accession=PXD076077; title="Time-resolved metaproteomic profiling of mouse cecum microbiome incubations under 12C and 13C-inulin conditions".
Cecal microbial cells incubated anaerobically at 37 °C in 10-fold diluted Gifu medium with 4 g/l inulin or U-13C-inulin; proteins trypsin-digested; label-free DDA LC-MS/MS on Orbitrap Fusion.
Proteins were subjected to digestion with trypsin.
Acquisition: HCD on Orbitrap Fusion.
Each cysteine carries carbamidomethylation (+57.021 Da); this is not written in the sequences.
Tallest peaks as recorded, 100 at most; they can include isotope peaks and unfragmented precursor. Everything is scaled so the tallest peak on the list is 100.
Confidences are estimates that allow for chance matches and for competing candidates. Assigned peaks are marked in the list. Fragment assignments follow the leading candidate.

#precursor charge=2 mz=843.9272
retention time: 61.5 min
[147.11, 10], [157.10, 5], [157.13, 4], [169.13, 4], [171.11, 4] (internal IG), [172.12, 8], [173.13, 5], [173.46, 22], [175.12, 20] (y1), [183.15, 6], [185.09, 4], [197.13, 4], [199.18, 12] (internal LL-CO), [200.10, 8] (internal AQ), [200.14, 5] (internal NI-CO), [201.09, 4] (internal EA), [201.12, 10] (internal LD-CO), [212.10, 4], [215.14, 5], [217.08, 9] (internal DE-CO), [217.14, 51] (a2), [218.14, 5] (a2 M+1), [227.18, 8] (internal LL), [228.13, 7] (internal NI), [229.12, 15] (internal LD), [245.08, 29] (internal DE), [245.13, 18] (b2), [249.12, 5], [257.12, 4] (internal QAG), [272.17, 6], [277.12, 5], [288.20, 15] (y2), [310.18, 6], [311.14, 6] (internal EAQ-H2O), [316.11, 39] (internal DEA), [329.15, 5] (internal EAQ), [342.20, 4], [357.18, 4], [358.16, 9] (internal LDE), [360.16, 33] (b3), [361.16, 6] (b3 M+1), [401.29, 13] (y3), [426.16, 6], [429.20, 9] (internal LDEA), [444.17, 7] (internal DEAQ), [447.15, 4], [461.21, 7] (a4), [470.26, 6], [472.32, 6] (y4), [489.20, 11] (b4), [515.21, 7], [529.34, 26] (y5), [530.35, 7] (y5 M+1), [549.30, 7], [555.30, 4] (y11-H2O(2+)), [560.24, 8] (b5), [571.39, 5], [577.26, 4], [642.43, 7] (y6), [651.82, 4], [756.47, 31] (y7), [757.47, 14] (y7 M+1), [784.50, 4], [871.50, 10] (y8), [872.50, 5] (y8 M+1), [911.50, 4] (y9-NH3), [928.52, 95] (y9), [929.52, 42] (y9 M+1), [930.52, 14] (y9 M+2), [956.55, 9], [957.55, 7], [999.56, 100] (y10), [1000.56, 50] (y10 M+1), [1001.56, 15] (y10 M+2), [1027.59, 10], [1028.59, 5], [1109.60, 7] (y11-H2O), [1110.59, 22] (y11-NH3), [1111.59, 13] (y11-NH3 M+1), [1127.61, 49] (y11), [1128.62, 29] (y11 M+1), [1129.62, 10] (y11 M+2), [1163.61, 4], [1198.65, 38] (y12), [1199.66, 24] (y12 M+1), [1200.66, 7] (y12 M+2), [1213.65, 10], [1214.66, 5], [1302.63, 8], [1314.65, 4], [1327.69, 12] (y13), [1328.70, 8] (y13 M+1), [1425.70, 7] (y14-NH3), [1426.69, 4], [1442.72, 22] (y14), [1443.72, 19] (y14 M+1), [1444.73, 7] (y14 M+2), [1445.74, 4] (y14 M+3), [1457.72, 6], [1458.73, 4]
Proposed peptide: MLDEAQAGDNIGALLR (confidence 0.99)
Modifications: none | Chemical formula: C70H119N21O25S | Error: -0.5 ppm | Share of listed intensity explained: 82% | Backbone bonds with an ion: 14 of 15 | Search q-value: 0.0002